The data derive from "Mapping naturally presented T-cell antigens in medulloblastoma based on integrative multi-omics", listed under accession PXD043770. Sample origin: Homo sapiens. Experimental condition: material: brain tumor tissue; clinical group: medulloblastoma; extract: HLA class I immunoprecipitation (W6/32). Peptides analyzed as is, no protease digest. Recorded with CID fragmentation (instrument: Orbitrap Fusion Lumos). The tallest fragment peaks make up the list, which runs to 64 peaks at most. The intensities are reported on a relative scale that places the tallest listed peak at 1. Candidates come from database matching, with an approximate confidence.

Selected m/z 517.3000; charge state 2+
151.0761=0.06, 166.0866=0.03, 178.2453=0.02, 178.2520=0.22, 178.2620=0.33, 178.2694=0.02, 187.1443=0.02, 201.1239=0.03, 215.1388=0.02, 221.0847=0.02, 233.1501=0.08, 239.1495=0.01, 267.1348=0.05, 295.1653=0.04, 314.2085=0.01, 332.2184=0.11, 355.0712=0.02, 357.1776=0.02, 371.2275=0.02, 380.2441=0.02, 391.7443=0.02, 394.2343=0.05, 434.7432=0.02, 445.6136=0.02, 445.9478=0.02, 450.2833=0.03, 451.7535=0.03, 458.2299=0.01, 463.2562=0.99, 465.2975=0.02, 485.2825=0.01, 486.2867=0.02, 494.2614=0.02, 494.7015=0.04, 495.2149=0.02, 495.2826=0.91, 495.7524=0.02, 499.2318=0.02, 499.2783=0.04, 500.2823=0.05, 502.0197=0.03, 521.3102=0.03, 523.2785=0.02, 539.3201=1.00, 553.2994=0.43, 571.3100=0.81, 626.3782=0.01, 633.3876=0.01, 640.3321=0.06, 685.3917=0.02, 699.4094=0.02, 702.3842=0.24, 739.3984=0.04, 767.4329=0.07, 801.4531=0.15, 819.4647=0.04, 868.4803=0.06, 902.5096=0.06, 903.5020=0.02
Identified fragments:
187.14: a_2
201.12: int(VT)
215.14: b_2
233.15: y_2
314.21: y_3-H2O
332.22: y_3
495.28: y_4
521.31: b_5-H2O
539.32: b_5
702.38: b_6
801.45: b_7
819.46: y_7
Top hit: TLPNIYVTL
Estimated confidence: 0.99
Alternatives: nothing close
Precursor mass error: -0.1 ppm
Matched intensity: 40%
Bonds covered: 4 of 8
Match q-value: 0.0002
Protein's organism: Homo sapiens
Neutral mass: 1032.585 Da
Probable co-eluting peptide: NEITIPVTF (2+), giving y_1 166.09, y_2 267.13, b_3 357.18, y_4 463.26, b_5 571.31, b_7 767.43, b_8 868.48